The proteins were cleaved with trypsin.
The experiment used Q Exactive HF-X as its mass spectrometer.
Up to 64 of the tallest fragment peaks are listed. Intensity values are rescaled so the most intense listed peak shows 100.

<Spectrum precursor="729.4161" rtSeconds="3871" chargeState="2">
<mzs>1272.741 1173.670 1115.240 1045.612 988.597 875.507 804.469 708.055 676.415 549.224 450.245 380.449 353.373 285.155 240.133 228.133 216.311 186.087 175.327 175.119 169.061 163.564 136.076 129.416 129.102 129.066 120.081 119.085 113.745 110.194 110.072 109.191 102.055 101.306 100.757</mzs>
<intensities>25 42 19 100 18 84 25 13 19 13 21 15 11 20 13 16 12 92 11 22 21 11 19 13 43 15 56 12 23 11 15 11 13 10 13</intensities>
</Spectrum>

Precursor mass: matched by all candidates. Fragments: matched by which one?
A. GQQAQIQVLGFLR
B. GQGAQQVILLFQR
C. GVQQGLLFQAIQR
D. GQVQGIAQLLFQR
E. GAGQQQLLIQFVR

D; GQVQGIAQLLFQR. The number of matched b and y ions is 3 for A, 5 for B, 6 for C, 11 for D and 4 for E.

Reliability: 99%
Interpreted peaks:
mz,ion
175.119,y1
450.245,y3
676.415,y5
804.469,y6
875.507,y7
988.597,y8
1045.612,y9
1173.670,y10
1272.741,y11
186.087,b2
285.155,b3
169.061,b2-NH3
228.133,QV internal
120.081,immonium F